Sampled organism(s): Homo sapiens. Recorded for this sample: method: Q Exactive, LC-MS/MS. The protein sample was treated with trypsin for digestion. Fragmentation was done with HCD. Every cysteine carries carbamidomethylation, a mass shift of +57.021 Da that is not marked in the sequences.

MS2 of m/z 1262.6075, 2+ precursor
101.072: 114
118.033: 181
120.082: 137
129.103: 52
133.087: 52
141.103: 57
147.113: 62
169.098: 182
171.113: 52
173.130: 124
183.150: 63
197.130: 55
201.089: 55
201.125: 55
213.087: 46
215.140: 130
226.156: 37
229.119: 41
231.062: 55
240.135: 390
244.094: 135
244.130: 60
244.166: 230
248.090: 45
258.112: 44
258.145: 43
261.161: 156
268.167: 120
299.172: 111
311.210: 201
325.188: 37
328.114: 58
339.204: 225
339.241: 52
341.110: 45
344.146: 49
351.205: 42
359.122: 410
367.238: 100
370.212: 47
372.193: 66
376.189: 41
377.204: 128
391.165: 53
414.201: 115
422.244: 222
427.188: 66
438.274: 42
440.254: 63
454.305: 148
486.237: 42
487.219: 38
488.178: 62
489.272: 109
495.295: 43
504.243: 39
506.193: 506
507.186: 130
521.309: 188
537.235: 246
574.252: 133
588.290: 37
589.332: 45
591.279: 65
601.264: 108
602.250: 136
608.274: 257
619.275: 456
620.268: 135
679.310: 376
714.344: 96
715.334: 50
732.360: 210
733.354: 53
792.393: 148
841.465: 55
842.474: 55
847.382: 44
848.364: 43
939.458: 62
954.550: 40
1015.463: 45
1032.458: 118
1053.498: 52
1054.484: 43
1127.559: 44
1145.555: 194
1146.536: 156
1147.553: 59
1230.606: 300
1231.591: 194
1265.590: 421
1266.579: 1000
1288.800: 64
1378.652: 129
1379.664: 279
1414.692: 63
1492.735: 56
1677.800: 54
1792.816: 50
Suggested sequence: DDQFLLDGQLLPDN(deam)FIAACTEK
Match probability: 0.99
PTMs: deamidation on N14
Calculated monoisotopic mass: 2523.1839 Da
Error: +6.5 ppm
Explained intensity: 54%
Cleavages seen: 17 of 21
Order taken from the database: G8-Q9, P12-D13, T20-E21
Explained peaks: y1 at 147.11, y3 at 377.20, y4 at 537.24, y5 at 608.27, y6 at 679.31, y7 at 792.39, y8 at 939.46, y9 at 1054.48, y11 at 1266.58, y12 at 1379.66, y13 at 1492.74, y15 at 1677.80, y16 at 1792.82, y20^2 at 1147.55, b2 at 231.06, b3 at 359.12, b4 at 506.19, b5 at 619.28, b6 at 732.36, b7 at 847.38, b9 at 1032.46, b10 at 1145.56, y1-H2O at 129.10, y2-H2O at 258.15, b3-H2O at 341.11, b4-H2O at 488.18, b5-H2O at 601.26, b5-NH3 at 602.25, b6-H2O at 714.34, b6-NH3 at 715.33, b10-H2O at 1127.56, a5 at 591.28, internal-LD-CO at 201.13, internal-PD at 213.09, internal-LD at 229.12, internal-DQ at 244.09, internal-FL at 261.16, internal-GQL at 299.17, internal-PDN(deam) at 328.11, internal-N(deam)FI at 376.19, internal-DQF at 391.17, internal-LDGQ at 414.20, internal-FLLD at 489.27, internal-DQFL at 504.24, immonium Q at 101.07, immonium F at 120.08